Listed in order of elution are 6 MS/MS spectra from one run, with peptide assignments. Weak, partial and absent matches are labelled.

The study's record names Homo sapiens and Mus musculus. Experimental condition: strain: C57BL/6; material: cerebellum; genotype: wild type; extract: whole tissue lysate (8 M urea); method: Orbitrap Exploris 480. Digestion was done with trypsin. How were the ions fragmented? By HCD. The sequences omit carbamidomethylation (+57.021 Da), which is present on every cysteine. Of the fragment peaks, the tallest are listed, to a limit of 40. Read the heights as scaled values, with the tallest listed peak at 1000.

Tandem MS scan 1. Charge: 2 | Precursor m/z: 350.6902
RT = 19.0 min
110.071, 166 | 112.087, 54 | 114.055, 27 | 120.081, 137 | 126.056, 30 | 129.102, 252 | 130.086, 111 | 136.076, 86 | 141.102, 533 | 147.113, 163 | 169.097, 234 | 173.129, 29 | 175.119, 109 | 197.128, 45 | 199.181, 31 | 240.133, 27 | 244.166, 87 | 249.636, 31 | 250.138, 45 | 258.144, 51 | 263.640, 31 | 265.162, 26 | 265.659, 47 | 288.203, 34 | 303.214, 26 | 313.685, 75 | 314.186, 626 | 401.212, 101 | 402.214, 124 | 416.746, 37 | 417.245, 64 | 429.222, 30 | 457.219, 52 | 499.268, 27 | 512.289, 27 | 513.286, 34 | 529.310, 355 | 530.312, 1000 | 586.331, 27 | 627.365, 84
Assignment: not identified

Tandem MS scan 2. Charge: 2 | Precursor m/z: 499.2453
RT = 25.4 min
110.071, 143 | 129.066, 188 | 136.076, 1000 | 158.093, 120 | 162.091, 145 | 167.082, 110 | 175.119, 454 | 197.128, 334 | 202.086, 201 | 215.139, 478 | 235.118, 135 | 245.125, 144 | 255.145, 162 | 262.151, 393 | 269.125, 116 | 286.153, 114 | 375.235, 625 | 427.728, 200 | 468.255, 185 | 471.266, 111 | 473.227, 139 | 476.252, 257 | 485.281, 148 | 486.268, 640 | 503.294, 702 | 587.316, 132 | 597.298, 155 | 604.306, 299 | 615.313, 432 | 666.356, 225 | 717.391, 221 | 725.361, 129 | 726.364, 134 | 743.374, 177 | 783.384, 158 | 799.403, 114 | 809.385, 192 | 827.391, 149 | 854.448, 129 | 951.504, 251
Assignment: no confident match

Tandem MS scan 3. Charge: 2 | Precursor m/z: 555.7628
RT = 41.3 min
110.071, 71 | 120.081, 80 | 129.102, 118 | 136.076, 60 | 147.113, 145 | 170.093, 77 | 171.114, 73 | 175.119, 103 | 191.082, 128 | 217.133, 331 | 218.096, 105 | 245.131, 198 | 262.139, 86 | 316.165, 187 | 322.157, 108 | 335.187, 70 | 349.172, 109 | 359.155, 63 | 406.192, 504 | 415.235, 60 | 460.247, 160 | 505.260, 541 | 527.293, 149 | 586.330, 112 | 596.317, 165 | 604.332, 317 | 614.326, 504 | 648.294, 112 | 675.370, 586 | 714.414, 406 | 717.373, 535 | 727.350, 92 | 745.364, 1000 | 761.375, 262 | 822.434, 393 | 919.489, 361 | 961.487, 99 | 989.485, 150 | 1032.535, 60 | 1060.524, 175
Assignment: no peptide assigned

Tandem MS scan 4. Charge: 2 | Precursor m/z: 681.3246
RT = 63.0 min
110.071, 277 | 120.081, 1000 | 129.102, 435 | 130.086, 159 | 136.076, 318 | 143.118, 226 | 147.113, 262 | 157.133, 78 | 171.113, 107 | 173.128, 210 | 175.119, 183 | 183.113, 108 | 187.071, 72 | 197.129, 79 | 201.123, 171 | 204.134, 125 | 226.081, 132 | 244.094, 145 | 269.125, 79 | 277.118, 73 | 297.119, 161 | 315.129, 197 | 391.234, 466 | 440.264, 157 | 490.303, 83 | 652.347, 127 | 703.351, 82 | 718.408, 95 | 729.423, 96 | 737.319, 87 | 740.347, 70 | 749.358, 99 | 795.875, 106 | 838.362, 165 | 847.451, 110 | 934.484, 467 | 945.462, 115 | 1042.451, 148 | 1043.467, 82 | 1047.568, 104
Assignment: no reliable match
Some peaks fit a peptide that may have been co-isolated: ENALSELDVPFK/2 at m/z 681.35, with y1 147.113, b2 244.094, b3 315.129, y3 391.234, y4 490.303, y7 847.451, y8 934.484, y9 1047.568

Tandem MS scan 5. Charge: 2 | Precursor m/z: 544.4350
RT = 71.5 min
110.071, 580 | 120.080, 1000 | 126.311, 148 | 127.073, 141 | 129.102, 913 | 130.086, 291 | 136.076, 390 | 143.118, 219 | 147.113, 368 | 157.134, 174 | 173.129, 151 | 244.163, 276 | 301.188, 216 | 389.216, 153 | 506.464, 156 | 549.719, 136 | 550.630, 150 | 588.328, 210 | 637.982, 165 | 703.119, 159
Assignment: no confident match

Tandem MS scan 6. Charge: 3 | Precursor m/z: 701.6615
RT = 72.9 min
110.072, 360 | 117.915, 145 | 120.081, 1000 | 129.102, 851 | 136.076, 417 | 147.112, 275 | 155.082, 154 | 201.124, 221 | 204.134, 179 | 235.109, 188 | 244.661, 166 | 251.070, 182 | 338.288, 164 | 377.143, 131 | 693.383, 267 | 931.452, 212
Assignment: no reliable match